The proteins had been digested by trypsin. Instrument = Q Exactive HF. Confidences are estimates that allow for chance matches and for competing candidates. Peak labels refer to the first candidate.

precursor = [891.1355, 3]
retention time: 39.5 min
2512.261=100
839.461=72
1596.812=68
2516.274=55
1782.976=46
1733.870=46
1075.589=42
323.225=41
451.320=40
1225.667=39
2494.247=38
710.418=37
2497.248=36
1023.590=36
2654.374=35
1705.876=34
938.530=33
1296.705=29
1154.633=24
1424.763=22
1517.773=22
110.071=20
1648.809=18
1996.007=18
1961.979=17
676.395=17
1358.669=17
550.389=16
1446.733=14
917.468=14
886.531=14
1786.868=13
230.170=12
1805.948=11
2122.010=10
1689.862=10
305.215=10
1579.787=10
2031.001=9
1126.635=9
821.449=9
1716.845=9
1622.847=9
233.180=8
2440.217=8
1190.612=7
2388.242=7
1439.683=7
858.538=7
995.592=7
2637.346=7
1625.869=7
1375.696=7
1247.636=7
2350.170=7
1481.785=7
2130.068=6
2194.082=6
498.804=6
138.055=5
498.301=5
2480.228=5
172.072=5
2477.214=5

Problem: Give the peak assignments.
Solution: y1 451.32 | y2 550.39 | y3 710.42 | y4 839.46 | y5 938.53 | y6 1075.59 | y7 1190.61 | y8 1247.64 | y9 1375.70 | y10 1446.73 | y11 1517.77 | y12 1648.81 | y15 1996.01 | b4 676.40 | b6 886.53 | b7 1023.59 | b8 1154.63 | b9 1225.67 | b10 1296.71 | b11 1424.76 | b12 1481.79 | b13 1596.81 | b14 1733.87 | b16 1961.98 | b17 2122.01 | y4-18 821.45 | y9-17 1358.67 | b13-17 1579.79 | b14-17 1716.85 | a6 858.54 | a7 995.59 | a8 1126.64 | a14 1705.88 | imm(H) 110.07 | tag ion 305.22

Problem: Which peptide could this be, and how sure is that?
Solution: [TMTpro]-NGLSPLHMAAQGDHVEC[Carbamidomethyl]VK[TMTpro]
Certainty: very strong, 99%

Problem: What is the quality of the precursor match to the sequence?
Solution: Calculated m/z 891.1362 implies an error of -0.8 ppm.

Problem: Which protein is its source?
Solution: Ankyrin 2 (Ank2, F1M5N3), residues 327 to 345; number of other genes with the same peptide: 1.

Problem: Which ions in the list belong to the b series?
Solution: b4, b6, b7, b8, b9, b10, b11, b12, b13, b14, b16 and b17.